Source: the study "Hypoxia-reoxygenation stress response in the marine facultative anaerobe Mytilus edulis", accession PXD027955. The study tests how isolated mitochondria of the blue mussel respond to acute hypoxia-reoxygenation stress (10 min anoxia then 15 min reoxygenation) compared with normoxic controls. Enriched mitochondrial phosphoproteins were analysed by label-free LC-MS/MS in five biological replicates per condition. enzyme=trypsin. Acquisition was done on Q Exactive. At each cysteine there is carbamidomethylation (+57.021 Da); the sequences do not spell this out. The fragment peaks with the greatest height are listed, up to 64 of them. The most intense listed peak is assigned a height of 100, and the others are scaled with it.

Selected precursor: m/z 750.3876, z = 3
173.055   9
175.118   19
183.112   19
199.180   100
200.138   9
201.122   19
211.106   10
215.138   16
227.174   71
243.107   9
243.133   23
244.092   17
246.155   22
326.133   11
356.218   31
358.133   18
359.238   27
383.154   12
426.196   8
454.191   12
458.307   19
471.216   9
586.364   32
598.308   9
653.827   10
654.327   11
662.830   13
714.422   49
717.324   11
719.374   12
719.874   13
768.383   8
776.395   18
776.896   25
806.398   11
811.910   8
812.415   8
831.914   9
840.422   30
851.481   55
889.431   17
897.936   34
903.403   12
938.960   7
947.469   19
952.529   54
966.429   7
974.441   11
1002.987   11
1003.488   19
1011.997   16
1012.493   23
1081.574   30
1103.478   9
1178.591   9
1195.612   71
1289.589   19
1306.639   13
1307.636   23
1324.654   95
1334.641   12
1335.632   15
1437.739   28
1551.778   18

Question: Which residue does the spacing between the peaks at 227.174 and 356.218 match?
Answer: Taking the difference yields 129.044, in agreement with glutamate (E), residue mass 129.043.

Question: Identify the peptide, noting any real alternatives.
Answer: ILEVN[Deamidated]GANIENETHQQVIAR
Confidence: 99%

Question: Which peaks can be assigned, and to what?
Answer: [(173.055, "N[Deamidated]G internal"), (175.118, "y(1)"), (199.180, "a(2)"), (215.138, "LE-28 internal"), (227.174, "b(2)"), (243.107, "GAN internal"), (243.133, "LE internal"), (244.092, "EN internal"), (246.155, "y(2)"), (356.218, "b(3)"), (358.133, "N[Deamidated]GAN internal"), (359.238, "y(3)"), (458.307, "y(4)"), (471.216, "NIEN internal"), (586.364, "y(5)"), (598.308, "y(10)(2+)"), (653.827, "y(11)-18(2+)"), (654.327, "y(11)-18(2+) 13C"), (662.830, "y(11)(2+)"), (714.422, "y(6)"), (719.374, "y(12)(2+)"), (719.874, "y(12)(2+) 13C"), (776.395, "y(13)(2+)"), (776.896, "y(13)(2+) 13C"), (811.910, "y(14)(2+)"), (812.415, "b(8)"), (831.914, "y(15)-17(2+)"), (840.422, "y(15)(2+)"), (851.481, "y(7)"), (889.431, "y(16)-17(2+)"), (897.936, "y(16)(2+)"), (938.960, "y(17)-17(2+)"), (947.469, "y(17)(2+)"), (952.529, "y(8)"), (1002.987, "y(18)-18(2+)"), (1003.488, "y(18)-18(2+) 13C"), (1011.997, "y(18)(2+)"), (1012.493, "y(18)(2+) 13C"), (1081.574, "y(9)"), (1178.591, "y(10)-17"), (1195.612, "y(10)"), (1306.639, "y(11)-18"), (1307.636, "y(11)-17"), (1324.654, "y(11)"), (1437.739, "y(12)"), (1551.778, "y(13)")]

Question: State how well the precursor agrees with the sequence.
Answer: The expected m/z is 750.3889, making the error -1.7 ppm.

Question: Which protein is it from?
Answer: SLC9A3R1 (MEDL_3036, A0A8S3PUB7), residues 244 to 263.